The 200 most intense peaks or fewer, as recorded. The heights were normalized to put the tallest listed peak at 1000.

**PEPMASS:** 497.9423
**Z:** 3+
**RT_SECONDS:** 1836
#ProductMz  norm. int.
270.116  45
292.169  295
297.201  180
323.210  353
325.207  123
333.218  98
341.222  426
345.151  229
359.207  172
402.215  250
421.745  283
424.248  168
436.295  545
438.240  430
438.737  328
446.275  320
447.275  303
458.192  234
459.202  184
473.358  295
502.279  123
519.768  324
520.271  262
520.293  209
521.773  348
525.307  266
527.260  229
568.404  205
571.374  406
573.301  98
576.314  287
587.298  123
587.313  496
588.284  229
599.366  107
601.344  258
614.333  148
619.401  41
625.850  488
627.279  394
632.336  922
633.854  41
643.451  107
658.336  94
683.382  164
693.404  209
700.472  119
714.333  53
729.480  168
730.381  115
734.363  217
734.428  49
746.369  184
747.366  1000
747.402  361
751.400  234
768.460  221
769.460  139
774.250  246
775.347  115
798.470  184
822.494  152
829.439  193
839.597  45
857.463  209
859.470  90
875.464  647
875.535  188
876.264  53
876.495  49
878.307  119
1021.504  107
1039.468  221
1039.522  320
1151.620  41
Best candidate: QIVLYKDGEGTLR (0.99)
Molecular formula: C66H110N18O21; Theoretical neutral mass: 1490.8093 Da; Precursor error: -2.8 ppm; Intensity explained: 39%; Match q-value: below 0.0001; Precursor neutral mass: 1490.805 Da; Order not fixed by the main ion series: Q1-I2, G8-E9, G10-R13
Fragment matches: 747.366 y7+, 632.336 y6+, 875.464 y8+, 436.295 b4-H2O+, 625.850 y11++, 438.240 y8++, 341.222 b3+, 323.210 b3-H2O+, 519.768 y9++, 446.275 y4+, 576.314 y10++, 421.745 b7-H2O++, 520.271 y9++ isotope, 857.463 y8-H2O+, 614.333 y6-H2O+, 599.366 b5-H2O+, 1021.504 y9-NH3+, 1151.620 y10+

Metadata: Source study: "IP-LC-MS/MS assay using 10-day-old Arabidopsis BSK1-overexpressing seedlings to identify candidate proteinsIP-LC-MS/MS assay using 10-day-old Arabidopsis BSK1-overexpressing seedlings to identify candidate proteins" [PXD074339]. Origin (species): Arabidopsis thaliana. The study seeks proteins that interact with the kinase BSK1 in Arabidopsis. Protein digestion was performed with trypsin. Measured on timsTOF Pro (CID).